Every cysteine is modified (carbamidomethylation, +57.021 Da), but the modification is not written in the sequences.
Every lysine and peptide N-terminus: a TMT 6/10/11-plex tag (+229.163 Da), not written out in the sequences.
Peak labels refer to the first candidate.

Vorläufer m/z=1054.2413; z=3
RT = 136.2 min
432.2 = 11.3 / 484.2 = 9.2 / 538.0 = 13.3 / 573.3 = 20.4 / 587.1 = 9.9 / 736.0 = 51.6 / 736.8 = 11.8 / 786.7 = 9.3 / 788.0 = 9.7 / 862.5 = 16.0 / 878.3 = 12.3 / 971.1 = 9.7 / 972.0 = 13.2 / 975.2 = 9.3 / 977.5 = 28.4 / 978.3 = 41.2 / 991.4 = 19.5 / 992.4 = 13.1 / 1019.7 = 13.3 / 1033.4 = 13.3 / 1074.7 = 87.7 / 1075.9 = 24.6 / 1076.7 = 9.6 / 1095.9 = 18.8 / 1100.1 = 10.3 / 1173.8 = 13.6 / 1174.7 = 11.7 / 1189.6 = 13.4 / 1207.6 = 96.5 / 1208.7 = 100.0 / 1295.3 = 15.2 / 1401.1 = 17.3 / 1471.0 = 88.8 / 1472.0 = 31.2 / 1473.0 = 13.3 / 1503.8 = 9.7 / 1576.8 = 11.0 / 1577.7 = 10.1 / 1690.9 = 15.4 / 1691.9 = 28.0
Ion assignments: {"862.5": "y(3) +EKK", "432.2": "y(3) 2+", "977.5": "y(4) +D", "1074.7": "y(5) +P", "538.0": "y(5) 2+", "1173.8": "y(6) +V", "1471.0": "y(9) +PSL", "736.0": "y(9) 2+", "1401.1": "y(22) 2+", "573.3": "b(3) +MPD", "878.3": "b(6) +FSA", "991.4": "b(7) +L", "1207.6": "b(9) +SQ[+0.9840]", "1690.9": "b(14)", "1033.4": "y(15)-H2O 2+", "1189.6": "b(9)-H2O", "992.4": "b(7) isotope", "1075.9": "y(5) isotope", "1174.7": "y(6) isotope", "1472.0": "y(9) isotope"}
Putative peptide: MPDFSALSQ[+0.9840]PGTEVPSLVPDEKK (favoured, 65%)
Neutral mass: 3159.702 Da

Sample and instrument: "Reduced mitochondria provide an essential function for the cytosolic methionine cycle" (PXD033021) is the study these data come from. Species sampled: Paratrimastix pyriformis. Sample conditions: material: cells; tmt channels: differential centrifugation subcellular fractions (LOPIT). Digestion enzyme: trypsin. Run on Orbitrap Fusion, fragmented with CID. Fragment masses are of low resolution, good to about 0.5 m/z.